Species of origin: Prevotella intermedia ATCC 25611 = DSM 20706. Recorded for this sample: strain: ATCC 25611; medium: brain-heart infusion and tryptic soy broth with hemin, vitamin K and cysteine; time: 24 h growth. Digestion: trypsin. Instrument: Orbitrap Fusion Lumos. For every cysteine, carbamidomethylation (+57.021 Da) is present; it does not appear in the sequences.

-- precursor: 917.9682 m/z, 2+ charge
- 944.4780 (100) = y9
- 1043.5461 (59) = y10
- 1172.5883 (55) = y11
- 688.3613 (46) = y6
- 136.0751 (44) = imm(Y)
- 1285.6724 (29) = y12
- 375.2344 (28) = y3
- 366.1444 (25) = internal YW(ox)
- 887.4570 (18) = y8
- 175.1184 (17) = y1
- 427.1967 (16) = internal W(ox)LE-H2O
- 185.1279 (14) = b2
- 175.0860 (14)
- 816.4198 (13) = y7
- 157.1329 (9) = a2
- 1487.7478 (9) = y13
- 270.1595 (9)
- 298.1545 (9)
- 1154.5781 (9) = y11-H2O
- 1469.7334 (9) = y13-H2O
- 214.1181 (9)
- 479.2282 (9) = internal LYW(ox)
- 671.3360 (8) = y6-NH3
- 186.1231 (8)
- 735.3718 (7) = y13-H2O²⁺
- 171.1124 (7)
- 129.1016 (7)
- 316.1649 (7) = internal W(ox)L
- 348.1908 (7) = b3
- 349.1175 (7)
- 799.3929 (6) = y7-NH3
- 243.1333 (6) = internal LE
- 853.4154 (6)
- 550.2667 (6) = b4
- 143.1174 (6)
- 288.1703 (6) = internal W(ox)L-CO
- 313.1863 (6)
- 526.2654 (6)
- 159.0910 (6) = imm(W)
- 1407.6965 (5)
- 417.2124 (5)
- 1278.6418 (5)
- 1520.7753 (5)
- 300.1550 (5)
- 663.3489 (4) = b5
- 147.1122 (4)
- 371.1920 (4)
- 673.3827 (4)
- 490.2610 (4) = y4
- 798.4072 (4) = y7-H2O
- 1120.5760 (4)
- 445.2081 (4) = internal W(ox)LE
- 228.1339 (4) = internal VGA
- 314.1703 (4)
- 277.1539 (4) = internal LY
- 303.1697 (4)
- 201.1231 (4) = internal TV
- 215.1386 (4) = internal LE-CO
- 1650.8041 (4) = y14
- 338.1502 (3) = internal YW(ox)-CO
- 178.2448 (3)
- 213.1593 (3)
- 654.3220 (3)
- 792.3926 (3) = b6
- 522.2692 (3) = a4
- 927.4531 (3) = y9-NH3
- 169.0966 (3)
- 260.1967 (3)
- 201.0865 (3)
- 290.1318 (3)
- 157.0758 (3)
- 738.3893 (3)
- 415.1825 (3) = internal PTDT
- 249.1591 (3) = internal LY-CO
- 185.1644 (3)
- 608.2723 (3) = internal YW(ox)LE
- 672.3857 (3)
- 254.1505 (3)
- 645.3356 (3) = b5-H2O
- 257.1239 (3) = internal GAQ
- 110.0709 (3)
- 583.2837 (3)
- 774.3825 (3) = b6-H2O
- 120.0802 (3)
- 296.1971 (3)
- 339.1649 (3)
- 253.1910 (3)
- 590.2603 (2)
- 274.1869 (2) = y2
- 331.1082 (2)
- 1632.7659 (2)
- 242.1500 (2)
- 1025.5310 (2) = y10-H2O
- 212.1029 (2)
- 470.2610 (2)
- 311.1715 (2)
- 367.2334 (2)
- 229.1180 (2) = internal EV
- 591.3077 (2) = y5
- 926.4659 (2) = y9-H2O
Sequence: ALYW(ox)LEVGAQPTDTVR (strong)
PTMs: oxidation on W4
Mass error: -2.3 ppm
Cleavages seen: 14 of 15
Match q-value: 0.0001
Order not fixed by the main ion series: A1-L2